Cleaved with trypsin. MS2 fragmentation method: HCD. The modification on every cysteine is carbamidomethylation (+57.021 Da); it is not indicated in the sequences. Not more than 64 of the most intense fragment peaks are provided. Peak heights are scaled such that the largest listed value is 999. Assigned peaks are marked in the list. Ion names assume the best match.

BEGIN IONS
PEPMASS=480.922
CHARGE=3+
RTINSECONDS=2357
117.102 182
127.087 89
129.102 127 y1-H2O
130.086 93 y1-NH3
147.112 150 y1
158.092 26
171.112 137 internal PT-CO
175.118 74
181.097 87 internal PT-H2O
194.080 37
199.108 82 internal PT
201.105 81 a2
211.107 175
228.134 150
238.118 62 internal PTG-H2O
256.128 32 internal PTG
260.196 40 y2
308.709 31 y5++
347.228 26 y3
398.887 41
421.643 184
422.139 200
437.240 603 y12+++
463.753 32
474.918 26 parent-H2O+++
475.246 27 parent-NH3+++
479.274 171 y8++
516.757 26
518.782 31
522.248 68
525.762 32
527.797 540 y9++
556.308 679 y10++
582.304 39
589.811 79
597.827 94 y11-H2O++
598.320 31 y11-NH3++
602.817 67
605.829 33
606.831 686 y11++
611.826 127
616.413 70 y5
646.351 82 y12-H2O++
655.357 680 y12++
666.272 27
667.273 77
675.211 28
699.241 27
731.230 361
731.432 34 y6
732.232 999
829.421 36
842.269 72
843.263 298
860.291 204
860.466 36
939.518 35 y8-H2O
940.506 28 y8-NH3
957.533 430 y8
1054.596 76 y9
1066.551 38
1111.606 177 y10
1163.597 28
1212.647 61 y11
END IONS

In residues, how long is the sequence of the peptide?
It has 13 residues.

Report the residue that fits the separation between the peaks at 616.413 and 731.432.
Difference 115.019, in line with aspartate (D) (residue mass 115.027).

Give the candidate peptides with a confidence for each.
#1 MPTGPPEDRLSLK, 0.99